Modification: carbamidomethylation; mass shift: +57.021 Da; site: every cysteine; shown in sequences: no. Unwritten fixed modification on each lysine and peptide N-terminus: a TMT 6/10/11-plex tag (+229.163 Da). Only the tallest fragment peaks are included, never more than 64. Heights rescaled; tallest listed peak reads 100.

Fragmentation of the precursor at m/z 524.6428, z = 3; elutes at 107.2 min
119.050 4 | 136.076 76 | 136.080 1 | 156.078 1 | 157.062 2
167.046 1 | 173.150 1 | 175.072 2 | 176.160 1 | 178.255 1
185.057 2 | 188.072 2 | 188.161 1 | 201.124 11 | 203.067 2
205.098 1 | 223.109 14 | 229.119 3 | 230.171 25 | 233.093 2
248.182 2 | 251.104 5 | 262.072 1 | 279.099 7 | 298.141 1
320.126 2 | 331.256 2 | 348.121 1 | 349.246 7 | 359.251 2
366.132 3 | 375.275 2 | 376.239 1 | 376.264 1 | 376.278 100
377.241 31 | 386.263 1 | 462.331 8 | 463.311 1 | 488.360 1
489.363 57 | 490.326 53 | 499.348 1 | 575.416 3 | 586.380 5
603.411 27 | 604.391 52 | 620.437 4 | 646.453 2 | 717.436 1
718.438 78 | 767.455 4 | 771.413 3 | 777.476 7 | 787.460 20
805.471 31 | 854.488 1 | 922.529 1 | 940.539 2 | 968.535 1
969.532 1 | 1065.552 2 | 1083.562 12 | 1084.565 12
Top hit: FLLDSYDIK
Probability correct: 99%
Other candidates: -
Molecular formula: C69[13C]8H120N12[15N]2O20
Matched intensity: 94%
Bonds covered: 8 of 8
Source protein: Ni/Fe-hydrogenase, b-type cytochrome subunit (Dhaf_2741, B8FWF5)
Peak annotations: {"376.278": "y1", "489.363": "y2", "604.391": "y3", "767.455": "y4", "854.488": "y5", "377.241": "b1", "490.326": "b2", "603.411": "b3", "718.438": "b4", "805.471": "b5", "968.535": "b6", "1083.562": "b7", "359.251": "y1-NH3", "586.380": "y3-H2O", "787.460": "b5-H2O", "1065.552": "b7-H2O", "349.246": "a1", "462.331": "a2", "575.416": "a3", "777.476": "a5", "940.539": "a6", "175.072": "internal DS-CO", "185.057": "internal DS-H2O", "201.124": "internal LD-CO", "203.067": "internal DS", "223.109": "internal SY-CO", "229.119": "internal LD", "233.093": "internal SY-H2O", "251.104": "internal SY", "279.099": "internal YD", "348.121": "internal DSY-H2O", "366.132": "internal DSY", "136.076": "imm(Y)", "230.171": "tag ion", "969.532": "b6 isotope", "1084.565": "b7 isotope"}

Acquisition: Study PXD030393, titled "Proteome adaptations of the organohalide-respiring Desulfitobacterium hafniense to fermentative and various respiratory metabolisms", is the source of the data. The sample is from Desulfitobacterium hafniense DCB-2. The sample: strain: DCB-2; material: cells; extract: OFF-Gel peptide fraction; fraction: 01. Proteins were subjected to digestion with trypsin. MS instrument: Orbitrap Fusion Lumos | fragmentation: HCD.